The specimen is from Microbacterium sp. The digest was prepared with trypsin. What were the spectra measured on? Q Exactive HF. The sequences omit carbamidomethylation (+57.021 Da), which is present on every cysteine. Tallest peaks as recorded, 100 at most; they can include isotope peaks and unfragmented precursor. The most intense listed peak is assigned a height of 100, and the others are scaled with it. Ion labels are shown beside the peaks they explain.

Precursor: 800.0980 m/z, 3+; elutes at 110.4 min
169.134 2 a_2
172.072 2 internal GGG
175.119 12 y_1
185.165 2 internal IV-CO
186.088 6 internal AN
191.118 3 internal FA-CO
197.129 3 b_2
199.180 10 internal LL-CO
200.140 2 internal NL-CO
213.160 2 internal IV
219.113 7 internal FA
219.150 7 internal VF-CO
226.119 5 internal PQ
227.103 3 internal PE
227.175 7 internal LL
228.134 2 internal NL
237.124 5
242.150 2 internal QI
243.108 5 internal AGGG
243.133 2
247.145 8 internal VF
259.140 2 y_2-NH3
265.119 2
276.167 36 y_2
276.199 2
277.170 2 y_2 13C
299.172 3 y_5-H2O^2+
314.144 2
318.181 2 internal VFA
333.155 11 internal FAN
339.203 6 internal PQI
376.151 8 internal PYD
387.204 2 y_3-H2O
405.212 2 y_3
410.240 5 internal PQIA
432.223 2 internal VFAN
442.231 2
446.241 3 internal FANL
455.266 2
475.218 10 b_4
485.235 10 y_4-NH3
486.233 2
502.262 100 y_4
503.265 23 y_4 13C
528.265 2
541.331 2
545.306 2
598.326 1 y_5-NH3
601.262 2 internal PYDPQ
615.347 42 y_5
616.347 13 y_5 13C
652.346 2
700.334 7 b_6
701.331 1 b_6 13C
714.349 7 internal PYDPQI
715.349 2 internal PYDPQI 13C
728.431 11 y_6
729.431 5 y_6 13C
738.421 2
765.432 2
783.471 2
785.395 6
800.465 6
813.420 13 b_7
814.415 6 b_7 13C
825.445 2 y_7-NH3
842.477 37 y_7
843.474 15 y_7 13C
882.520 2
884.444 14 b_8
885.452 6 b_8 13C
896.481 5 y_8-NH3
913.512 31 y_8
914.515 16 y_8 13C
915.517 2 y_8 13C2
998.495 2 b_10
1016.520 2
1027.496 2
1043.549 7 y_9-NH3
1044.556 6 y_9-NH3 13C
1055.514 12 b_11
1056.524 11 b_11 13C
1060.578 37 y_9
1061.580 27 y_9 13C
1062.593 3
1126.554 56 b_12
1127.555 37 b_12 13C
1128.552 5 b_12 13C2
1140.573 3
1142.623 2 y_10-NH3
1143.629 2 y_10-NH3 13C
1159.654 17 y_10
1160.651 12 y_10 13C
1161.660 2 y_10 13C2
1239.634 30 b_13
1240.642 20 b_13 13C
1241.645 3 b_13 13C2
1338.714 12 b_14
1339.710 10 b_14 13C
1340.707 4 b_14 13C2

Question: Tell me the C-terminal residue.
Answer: R = arginine.

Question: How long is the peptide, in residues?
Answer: Its length is 23 residues.

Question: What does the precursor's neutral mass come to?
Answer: Mass (neutral) 2397.272 Da, computed as (m/z − 1.00728) × 3.

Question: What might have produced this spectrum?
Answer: {"VPYDPQIAGGGAIVFANLLPETR": "secure"}